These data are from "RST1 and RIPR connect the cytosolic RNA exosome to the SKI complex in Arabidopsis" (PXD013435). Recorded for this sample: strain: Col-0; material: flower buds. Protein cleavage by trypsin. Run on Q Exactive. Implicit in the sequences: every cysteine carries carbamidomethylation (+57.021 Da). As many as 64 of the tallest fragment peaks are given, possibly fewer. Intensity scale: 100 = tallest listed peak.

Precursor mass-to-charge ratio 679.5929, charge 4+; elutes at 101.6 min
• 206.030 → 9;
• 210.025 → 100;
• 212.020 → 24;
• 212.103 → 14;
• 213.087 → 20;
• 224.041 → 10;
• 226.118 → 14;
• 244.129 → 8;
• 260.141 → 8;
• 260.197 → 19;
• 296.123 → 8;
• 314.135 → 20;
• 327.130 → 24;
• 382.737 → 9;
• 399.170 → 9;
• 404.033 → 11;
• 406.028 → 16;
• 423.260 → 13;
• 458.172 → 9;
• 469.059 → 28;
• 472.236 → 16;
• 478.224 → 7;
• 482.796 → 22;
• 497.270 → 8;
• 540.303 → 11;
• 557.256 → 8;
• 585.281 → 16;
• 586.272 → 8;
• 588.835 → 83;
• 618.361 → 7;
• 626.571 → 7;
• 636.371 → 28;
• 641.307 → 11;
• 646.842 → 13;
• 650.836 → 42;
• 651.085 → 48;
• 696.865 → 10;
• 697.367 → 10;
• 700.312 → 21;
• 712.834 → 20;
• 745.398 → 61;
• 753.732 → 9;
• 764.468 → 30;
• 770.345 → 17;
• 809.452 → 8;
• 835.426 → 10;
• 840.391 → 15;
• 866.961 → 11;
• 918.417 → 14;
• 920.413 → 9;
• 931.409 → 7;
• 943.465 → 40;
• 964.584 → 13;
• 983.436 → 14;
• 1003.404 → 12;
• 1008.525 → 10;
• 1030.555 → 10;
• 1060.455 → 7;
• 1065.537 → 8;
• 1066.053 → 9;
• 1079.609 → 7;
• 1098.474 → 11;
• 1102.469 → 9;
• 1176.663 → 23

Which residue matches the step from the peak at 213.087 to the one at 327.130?
The match is asparagine (N): gap 114.043, residue mass 114.043.

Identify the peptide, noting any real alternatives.
DPNMKNPWDKPTDPDSIKNVYLK [0.99]

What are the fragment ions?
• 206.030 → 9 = none;
• 210.025 → 100 = none;
• 212.020 → 24 = none;
• 212.103 → 14 = internal PN;
• 213.087 → 20 = b2;
• 224.041 → 10 = none;
• 226.118 → 14 = none;
• 244.129 → 8 = internal DK;
• 260.141 → 8 = internal MK;
• 260.197 → 19 = y2;
• 296.123 → 8 = internal PTD-18;
• 314.135 → 20 = internal PTD;
• 327.130 → 24 = b3;
• 382.737 → 9 = y6^2+;
• 399.170 → 9 = none;
• 404.033 → 11 = none;
• 406.028 → 16 = none;
• 423.260 → 13 = y3;
• 458.172 → 9 = b4;
• 469.059 → 28 = none;
• 472.236 → 16 = none;
• 478.224 → 7 = none;
• 482.796 → 22 = y8^2+;
• 497.270 → 8 = y13^3+;
• 540.303 → 11 = y9^2+;
• 557.256 → 8 = none;
• 585.281 → 16 = internal PNMKN;
• 586.272 → 8 = b5;
• 588.835 → 83 = y10^2+;
• 618.361 → 7 = none;
• 626.571 → 7 = y21^4+;
• 636.371 → 28 = y5;
• 641.307 → 11 = none;
• 646.842 → 13 = none;
• 650.836 → 42 = y22^4+;
• 651.085 → 48 = y22^4+ isotope;
• 696.865 → 10 = y12^2+;
• 697.367 → 10 = y12^2+ isotope;
• 700.312 → 21 = b6;
• 712.834 → 20 = b12^2+;
• 745.398 → 61 = y13^2+;
• 753.732 → 9 = none;
• 764.468 → 30 = y6;
• 770.345 → 17 = b13^2+;
• 809.452 → 8 = y14^2+;
• 835.426 → 10 = none;
• 840.391 → 15 = none;
• 866.961 → 11 = y15^2+;
• 918.417 → 14 = none;
• 920.413 → 9 = none;
• 931.409 → 7 = none;
• 943.465 → 40 = none;
• 964.584 → 13 = y8;
• 983.436 → 14 = b8;
• 1003.404 → 12 = none;
• 1008.525 → 10 = y17^2+;
• 1030.555 → 10 = none;
• 1060.455 → 7 = none;
• 1065.537 → 8 = y18^2+;
• 1066.053 → 9 = none;
• 1079.609 → 7 = y9;
• 1098.474 → 11 = b9;
• 1102.469 → 9 = none;
• 1176.663 → 23 = y10